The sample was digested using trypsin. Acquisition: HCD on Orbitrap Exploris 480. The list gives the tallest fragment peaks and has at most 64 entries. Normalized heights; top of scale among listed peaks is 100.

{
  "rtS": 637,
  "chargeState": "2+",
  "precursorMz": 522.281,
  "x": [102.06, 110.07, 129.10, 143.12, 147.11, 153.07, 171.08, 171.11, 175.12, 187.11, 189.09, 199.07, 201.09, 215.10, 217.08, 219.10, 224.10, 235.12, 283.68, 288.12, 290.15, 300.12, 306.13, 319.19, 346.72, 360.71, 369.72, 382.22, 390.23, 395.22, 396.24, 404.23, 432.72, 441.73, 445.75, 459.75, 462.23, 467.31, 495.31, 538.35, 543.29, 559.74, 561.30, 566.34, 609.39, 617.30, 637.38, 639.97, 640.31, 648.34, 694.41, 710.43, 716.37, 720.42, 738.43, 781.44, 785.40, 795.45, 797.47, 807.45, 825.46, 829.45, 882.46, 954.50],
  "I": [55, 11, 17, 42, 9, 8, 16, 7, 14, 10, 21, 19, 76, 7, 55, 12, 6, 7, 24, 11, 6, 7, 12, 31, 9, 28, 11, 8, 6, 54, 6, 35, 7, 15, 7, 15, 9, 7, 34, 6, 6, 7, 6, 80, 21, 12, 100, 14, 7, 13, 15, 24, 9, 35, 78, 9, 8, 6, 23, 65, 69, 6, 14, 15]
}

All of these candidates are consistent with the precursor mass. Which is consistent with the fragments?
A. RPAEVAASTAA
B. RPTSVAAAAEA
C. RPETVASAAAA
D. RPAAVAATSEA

It's D: RPAAVAATSEA.

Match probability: 99%
Annotated peaks: y2 219.10, y3 306.13, b4 396.24, b5 495.31, b6 566.34, b6++ 283.68, b7 637.38, b7++ 319.19, b8 738.43, b8++ 369.72, b9 825.46, b10 954.50, y2-H2O 201.09, y3-H2O 288.12, b8-H2O 720.42, b8-H2O++ 360.71, b9-H2O 807.45, b9-H2O++ 404.23, a5 467.31, a6 538.35, a7 609.39, a8 710.43, a9 797.47, internal AV-CO 143.12, internal TS-H2O 171.08, internal AV 171.11, internal TS 189.09, internal SE-H2O 199.07, internal SE 217.08, imm(E) 102.06